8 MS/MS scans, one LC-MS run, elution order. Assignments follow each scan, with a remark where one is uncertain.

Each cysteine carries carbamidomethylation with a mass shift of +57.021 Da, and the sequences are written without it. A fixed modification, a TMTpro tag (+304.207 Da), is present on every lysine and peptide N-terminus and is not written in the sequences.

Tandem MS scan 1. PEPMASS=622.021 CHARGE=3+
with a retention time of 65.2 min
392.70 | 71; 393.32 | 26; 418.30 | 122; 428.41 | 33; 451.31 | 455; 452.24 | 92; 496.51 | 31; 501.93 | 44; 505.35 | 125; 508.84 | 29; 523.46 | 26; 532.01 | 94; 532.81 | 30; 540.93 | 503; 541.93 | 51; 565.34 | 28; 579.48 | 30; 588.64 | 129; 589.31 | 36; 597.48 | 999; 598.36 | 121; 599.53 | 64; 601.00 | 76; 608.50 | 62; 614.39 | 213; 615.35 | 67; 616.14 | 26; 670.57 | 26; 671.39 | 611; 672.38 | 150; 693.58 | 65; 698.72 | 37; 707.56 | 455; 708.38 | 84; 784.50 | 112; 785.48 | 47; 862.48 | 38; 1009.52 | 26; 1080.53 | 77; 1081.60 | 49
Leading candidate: LSQNN(deam)FALGYK [60%]; else LSQN(deam)NFALGYK [35%]
The fragments leave the site open.
Annotated peaks for the leading candidate:
392.70	y4++
418.30	b1
428.41	y5++
451.31	y1
452.24	y1 isotope
501.93	y6++
505.35	b2
532.01	b7-H2O++
540.93	b7++
597.48	b8++
614.39	y2
671.39	y3
672.38	y3 isotope
707.56	b10++
784.50	y4
785.48	y4 isotope
862.48	b5
1009.52	b6
1080.53	b7
1081.60	b7 isotope

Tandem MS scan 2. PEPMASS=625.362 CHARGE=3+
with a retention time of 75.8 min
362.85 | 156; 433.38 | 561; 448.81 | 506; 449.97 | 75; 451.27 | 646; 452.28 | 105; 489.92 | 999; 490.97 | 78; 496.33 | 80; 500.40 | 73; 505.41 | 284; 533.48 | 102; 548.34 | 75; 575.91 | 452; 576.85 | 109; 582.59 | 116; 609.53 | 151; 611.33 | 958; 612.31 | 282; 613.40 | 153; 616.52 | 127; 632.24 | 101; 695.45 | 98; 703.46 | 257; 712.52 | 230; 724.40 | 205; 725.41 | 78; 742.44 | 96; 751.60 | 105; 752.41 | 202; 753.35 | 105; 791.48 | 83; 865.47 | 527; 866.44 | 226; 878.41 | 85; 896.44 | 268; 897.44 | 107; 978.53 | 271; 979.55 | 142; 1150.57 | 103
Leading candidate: ATAFGILN(deam)GLCK [98%]
Chemical formula: C72[13C]14H142N16[15N]4O23S
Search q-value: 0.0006
Annotated peaks:
362.85	y3++
433.38	b6++
448.81	y5++
451.27	y1
452.28	y1 isotope
489.92	b7++
496.33	y6-H2O++
505.41	y6++
548.34	b3
575.91	b9++
611.33	y2
612.31	y2 isotope
632.24	b10++
695.45	b4
703.46	b11-H2O++
712.52	b11++
724.40	y3
725.41	y3 isotope
752.41	b5
753.35	b5 isotope
865.47	b6
866.44	b6 isotope
878.41	y5-H2O
896.44	y5
897.44	y5 isotope
978.53	b7
979.55	b7 isotope
1150.57	b9

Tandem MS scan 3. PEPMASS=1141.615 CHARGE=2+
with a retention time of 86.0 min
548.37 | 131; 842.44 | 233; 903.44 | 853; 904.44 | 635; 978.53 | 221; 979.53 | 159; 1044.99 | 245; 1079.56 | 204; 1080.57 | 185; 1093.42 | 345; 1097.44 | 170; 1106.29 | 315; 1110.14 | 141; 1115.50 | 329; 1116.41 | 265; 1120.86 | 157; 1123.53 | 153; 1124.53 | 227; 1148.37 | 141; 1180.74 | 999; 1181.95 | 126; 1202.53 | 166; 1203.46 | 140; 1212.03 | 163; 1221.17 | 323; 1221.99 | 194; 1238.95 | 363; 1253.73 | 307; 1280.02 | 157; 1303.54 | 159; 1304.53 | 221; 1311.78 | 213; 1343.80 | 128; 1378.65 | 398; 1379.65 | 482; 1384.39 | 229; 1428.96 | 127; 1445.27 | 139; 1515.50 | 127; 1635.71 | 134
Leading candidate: LGTASMLTSPDGPFINLSR at M+1 [90%]
Chemical formula: C94[13C]7H166N24[15N]2O31S
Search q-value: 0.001
Annotated peaks:
548.37	a3
903.44	y8
904.44	y8 isotope
978.53	b7
979.53	b7 isotope
1079.56	b8
1097.44	y10-H2O
1115.50	y10
1116.41	y10 isotope
1202.53	y11
1203.46	y11 isotope
1303.54	y12
1378.65	b11

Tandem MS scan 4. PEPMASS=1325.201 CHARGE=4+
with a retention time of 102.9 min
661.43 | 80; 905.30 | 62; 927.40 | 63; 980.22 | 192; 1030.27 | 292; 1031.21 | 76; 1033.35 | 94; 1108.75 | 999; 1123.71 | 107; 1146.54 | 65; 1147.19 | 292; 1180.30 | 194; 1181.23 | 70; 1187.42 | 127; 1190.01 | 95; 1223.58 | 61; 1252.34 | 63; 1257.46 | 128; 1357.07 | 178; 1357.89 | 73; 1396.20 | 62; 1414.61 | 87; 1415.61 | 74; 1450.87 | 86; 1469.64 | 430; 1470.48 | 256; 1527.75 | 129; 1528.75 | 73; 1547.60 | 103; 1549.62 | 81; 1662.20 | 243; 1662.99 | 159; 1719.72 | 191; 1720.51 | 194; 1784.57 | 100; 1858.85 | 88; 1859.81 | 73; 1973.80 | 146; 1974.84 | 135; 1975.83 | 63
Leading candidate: SSWYVDASDVLTTEDPQCPQPLEGAWPVTLGDAQALKPLK at M+2 [85%]
Chemical formula: C220[13C]21H375N51[15N]6O73S
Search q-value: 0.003
Annotated peaks:
661.43	y3
927.40	b5
980.22	y22+++
1030.27	y14++
1033.35	y23+++
1108.75	y25+++
1146.54	y26+++
1180.30	b18++
1187.42	y17++
1190.01	y27+++ or y5-NH3
1223.58	y28+++
1357.07	y20++
1414.61	b10
1415.61	b10 isotope
1469.64	y22++
1527.75	b11
1528.75	b11 isotope
1549.62	y23++
1662.20	y25++
1719.72	y26++
1858.85	b14
1859.81	b14 isotope
1973.80	b15
1974.84	b15 isotope

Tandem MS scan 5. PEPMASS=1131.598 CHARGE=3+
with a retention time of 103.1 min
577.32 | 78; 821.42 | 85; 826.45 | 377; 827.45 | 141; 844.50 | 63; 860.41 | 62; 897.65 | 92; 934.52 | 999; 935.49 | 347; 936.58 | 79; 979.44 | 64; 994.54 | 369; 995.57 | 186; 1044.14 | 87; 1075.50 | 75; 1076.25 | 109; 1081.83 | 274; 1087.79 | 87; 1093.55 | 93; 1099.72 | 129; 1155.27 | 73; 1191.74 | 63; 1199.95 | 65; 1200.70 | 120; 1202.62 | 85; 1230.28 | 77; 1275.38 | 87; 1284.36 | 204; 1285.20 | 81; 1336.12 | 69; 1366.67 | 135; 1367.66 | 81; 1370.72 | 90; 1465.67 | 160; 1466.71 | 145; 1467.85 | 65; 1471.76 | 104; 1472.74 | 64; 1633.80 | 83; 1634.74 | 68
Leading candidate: ASNPFLPGGGPATGPSVTNPFQPAPPATLTLN [90%]
Chemical formula: C148[13C]7H239N37[15N]2O46
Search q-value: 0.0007
Peptide ends: one end was not made by the enzyme
Annotated peaks:
577.32	b3
821.42	b5
826.45	y8
827.45	y8 isotope
897.65	b17-H2O++ or y9
934.52	b6
935.49	b6 isotope
994.54	y10
995.57	y10 isotope
1202.62	b10
1275.38	b24-H2O++
1284.36	b24++
1366.67	y13
1367.66	y13 isotope
1370.72	b12
1471.76	b13
1472.74	b13 isotope

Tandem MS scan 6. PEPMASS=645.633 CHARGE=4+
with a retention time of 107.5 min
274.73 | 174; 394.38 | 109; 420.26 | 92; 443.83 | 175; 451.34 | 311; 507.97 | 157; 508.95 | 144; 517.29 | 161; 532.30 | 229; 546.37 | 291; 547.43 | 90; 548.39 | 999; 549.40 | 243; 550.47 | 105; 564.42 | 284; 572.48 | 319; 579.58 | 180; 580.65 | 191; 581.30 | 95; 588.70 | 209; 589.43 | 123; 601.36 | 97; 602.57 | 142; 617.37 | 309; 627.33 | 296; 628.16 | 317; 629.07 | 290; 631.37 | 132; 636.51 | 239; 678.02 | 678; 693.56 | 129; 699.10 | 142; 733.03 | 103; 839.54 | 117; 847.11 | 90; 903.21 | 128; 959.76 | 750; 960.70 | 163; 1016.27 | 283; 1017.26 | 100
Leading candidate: AAQVLVQELEQYQLLPK at M+1 [60%]
Annotated peaks:
274.73	y2++
451.34	y1
548.39	y2
549.40	y2 isotope
572.48	b8++
693.56	b10++
847.11	y11++
903.21	b13++
959.76	b14++
1016.27	b15++

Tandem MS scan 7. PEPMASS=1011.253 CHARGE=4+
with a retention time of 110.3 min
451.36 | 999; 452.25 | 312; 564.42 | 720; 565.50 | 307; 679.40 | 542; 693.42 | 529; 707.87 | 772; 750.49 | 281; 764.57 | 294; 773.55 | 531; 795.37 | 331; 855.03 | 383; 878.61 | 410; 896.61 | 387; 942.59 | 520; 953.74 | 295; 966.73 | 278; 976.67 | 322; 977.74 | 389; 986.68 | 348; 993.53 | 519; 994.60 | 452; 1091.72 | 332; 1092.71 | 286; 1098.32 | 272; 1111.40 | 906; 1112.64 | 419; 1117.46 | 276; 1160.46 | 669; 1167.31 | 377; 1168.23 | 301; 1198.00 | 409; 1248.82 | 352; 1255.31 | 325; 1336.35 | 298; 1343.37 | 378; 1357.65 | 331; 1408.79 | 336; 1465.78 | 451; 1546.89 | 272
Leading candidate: LYDVTFENAGMYQCIAENTYGAIYANAELK at M+1 [85%]
Chemical formula: C169[13C]14H276N38[15N]4O56S2
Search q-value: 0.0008
Annotated peaks:
451.36	y1
452.25	y1 isotope
564.42	y2
565.50	y2 isotope
693.42	y3
764.57	y4
795.37	b4
878.61	y5
896.61	b5
966.73	y15++
1112.64	y7
1167.31	y18++
1248.82	y19++
1357.65	b9
1408.79	b22++
1546.89	b24++

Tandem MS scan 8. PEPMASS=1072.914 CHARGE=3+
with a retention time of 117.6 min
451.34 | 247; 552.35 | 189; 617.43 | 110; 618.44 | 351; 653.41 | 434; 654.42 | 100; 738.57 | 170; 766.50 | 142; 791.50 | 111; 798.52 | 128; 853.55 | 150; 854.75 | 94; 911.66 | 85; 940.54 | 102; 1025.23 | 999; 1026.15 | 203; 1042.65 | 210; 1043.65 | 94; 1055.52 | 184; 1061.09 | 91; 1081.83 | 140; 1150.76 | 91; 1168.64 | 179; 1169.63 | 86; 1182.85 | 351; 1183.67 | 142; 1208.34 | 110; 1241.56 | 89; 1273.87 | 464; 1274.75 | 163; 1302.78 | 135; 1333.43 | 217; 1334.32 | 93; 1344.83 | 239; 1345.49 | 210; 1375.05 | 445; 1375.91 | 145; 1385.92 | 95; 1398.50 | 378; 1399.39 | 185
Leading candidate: ISIPVDISDSDMMLNIIN(deam)SSITTK [90%]
Chemical formula: C127[13C]14H240N28[15N]4O47S2
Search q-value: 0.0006
Annotated peaks:
451.34	y1
552.35	y2
618.44	b3
653.41	y3
654.42	y3 isotope
766.50	y4
853.55	y5
911.66	b14++
940.54	y6
1025.23	b16++
1042.65	b7
1043.65	b7 isotope
1055.52	y7
1081.83	b17++
1150.76	y8-H2O
1168.64	y8
1169.63	y8 isotope
1182.85	b19++
1273.87	b21-H2O++
1333.43	b22++
1375.05	b23-H2O++

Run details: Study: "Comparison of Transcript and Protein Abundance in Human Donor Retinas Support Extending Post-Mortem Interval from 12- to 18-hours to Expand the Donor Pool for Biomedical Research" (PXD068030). The sample comes from Homo sapiens. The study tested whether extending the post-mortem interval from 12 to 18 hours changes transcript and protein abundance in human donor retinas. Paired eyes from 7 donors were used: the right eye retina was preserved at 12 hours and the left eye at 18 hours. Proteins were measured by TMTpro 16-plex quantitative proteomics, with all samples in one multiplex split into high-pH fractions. Recorded for this sample: material: retina (macular punch inferior to fovea); mixed in multiplex: post-mortem interval 12 h and 18 h, 7 donors; fraction: high pH fraction 31% acetonitrile. Proteins were cut into peptides with trypsin. Run on Orbitrap Eclipse, fragmented with CID. MS2 resolution: low (0.5 m/z tolerance).